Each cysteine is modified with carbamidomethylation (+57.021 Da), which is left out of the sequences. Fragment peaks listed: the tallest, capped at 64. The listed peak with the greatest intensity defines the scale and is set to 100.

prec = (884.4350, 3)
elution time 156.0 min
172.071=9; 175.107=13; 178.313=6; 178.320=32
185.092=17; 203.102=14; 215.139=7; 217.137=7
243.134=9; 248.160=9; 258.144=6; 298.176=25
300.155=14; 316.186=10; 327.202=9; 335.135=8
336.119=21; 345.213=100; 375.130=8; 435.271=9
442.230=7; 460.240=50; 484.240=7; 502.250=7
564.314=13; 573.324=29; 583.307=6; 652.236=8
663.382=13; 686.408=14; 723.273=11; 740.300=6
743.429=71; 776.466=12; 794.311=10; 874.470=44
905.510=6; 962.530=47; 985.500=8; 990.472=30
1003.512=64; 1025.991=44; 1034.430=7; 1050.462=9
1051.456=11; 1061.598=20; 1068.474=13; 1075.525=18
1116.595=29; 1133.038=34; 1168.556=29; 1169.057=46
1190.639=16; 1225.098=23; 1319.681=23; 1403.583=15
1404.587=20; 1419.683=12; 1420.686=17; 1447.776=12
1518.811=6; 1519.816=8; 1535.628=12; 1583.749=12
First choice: TTLADVAGCDEAKEEVGELVEFLR (confidence 99%)
Mods: only the fixed ones; Molecular formula: C113H183N29O42S; Calculated mass: 2650.2796 Da; Mass error: +1.3 ppm; Bonds covered: 17 of 23; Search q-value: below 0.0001; Neutral mass: 2650.283 Da; Order taken from the database: G8-E11, F22-R24
Peak assignments: 435.27 [y3 +FLR], 564.31 [y4 +E], 663.38 [y5 +V], 776.47 [y6 +L], 905.51 [y7 +E], 962.53 [y8 +G], 1061.60 [y9 +V], 1190.64 [y10 +E], 1319.68 [y11 +E], 1447.78 [y12 +K], 1518.81 [y13 +A], 990.47 [y17++], 1025.99 [y18++ +A], 1075.53 [y19++ +V], 1133.04 [y20++ +D], 1168.56 [y21++ +A], 1225.10 [y22++ +L], 203.10 [b2 +TT], 316.19 [b3 +L], 502.25 [b5 +AD], 185.09 [b2-H2O], 298.18 [b3-H2O], 484.24 [b5-H2O], 583.31 [b6-H2O], 175.11 [a2], 300.16 [internal LAD], 1169.06 [y21++ M+1], 1519.82 [y13 M+1]
Probably mixed in: GNYGYNAATGVYGDMIEMGILDPTK/3 at m/z 884.07, with 172.07 [b2], 248.16 [y2], 335.14 [b3], 345.21 [y3], 460.24 [y4], 573.32 [y5], 686.41 [y6], 740.30 [b7], 743.43 [y7], 874.47 [y8], 1003.51 [y9], 1068.47 [b11], 1116.60 [y10], 1403.58 [b14], 1419.68 [y13]

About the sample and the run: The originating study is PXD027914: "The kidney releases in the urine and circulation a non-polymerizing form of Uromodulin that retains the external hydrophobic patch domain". Sample conditions: organism: Homo sapiens; method: Orbitrap Fusion Lumos, trypsin digest, EThcD. For digestion, trypsin was used. Method used for fragmentation: HCD.